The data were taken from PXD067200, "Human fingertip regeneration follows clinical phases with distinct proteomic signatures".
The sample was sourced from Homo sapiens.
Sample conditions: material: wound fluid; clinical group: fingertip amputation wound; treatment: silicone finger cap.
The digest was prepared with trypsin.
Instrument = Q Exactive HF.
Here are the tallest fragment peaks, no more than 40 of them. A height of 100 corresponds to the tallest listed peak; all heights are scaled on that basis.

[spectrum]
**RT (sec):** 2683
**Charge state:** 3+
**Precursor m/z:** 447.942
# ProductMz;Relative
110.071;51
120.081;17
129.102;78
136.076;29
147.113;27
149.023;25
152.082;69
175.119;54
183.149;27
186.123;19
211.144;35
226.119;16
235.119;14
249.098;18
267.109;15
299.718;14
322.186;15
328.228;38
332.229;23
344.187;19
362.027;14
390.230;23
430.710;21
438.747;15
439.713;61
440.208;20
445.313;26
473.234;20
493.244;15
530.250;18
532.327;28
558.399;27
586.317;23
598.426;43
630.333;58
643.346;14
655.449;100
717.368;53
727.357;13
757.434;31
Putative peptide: SKEQLTPLIK(+57.02)K
Reliability: 90%
Lower-ranked matches: none
Modifications: carbamidomethylation on K10 | Calculated mass: 1340.8028 Da | Matched intensity: 31% | Bond coverage: 7 of 10
Interpreted peaks: y1 147.113, y2 332.229, y3 445.313, y4 558.399, y5 655.449, y5++ 328.228, b4 473.234, b5 586.317, b6++ 344.187, y1-H2O 129.102